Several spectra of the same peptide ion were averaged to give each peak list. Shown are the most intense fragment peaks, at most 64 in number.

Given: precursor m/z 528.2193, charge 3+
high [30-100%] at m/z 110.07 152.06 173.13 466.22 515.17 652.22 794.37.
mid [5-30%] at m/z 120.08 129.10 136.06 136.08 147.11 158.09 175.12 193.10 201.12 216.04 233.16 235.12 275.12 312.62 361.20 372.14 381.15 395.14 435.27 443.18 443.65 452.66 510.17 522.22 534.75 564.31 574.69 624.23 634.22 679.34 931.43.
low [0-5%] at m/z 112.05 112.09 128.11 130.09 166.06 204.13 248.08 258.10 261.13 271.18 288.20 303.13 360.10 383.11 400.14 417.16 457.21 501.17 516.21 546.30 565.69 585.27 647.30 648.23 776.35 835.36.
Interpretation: Y[Phospho]RDHHDDEFIR
How sure: 99%
Formula: C65H92N21O24P; Monoisotopic mass: 1581.6362 Da; Matched intensity: 68%; Backbone bonds with an ion: 9 of 10; Protein: Universal stress protein B (uspB, P0A8S5); Residues: 71-81; Taxon: Escherichia coli
Matched peaks: 175.12 (y1); 288.20 (y2); 435.27 (y3); 564.31 (y4); 679.34 (y5); 794.37 (y6); 931.43 (y7); 466.22 (y7²⁺); 534.75 (y8²⁺); 400.14 (b2); 515.17 (b3); 652.22 (b4); 395.14 (b5²⁺); 452.66 (b6²⁺); 510.17 (b7²⁺); 574.69 (b8²⁺); 648.23 (b9²⁺); 158.09 (y1-NH3); 271.18 (y2-NH3); 546.30 (y4-H2O); 776.35 (y6-H2O); 457.21 (y7-H2O²⁺); 383.11 (b2-NH3); 634.22 (b4-H2O); 443.65 (b6-H2O²⁺); 501.17 (b7-H2O²⁺); 565.69 (b8-H2O²⁺); 216.04 (a1); 372.14 (a2); 624.23 (a4); 522.22 (parent-H2O³⁺); 275.12 (int HH); 360.10 (int DDE); 110.07 (Imm-H); 112.09 (Imm-R-NH3); 120.08 (Imm-F); 136.08 (Imm-Y)

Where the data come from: Source species: Escherichia coli. How were the ions fragmented? By HCD.